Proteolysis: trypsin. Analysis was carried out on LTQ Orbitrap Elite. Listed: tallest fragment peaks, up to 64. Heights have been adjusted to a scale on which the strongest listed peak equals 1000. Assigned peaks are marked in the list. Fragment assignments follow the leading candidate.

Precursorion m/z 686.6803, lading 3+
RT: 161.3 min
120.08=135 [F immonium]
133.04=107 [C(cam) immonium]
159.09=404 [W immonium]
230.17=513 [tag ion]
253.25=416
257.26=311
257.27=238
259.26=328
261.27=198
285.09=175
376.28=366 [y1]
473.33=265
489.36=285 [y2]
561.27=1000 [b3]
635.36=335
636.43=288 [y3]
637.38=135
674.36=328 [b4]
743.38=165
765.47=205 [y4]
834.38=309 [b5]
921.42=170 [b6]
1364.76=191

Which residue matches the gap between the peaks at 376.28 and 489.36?
The gap comes to 113.08. The residue that fits is leucine or isoleucine (L/I), residue mass 113.08.

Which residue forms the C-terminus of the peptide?
The residue is lysine (K).

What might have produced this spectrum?
[TMT6plex]-TDDIC[Carbamidomethyl]SWDAEFLK[TMT6plex] (99%)